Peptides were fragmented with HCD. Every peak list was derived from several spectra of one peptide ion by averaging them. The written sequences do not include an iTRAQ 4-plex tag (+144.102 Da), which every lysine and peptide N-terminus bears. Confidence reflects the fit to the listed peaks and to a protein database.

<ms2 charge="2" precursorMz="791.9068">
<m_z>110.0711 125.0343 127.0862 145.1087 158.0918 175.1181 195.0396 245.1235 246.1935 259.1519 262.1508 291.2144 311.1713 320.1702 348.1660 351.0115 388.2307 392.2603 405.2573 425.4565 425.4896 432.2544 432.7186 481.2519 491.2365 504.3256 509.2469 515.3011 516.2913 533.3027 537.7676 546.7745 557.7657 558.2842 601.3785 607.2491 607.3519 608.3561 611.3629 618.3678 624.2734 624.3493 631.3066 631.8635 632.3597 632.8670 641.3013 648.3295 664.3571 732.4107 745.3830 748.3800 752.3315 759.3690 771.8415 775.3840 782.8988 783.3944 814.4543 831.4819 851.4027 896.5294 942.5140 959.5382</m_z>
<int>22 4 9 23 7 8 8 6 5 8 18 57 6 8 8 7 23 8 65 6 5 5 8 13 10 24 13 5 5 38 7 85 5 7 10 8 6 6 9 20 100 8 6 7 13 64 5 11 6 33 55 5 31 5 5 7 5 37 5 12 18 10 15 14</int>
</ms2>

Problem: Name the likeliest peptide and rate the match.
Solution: {"NSYDQVNNVNK": "99%"}

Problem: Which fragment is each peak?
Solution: 291.2144 y(1), 405.2573 y(2), 504.3256 y(3), 618.3678 y(4), 732.4107 y(5), 831.4819 y(6), 959.5382 y(7), 259.1519 b(1), 509.2469 b(3), 624.2734 b(4), 752.3315 b(5), 851.4027 b(6), 388.2307 y(2)-NH3, 814.4543 y(6)-NH3, 942.5140 y(7)-NH3, 491.2365 b(3)-H2O, 607.2491 b(4)-NH3, 481.2519 a(3), 782.8988 precursor-H2O^2+, 783.3944 precursor-NH3^2+, 145.1087 whole tag

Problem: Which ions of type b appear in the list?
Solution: b1, b3, b4, b5 and b6.

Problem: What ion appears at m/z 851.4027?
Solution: m/z 851.4027 corresponds to b(6), i.e. the first 6 residues (NSYDQV), charge 1+.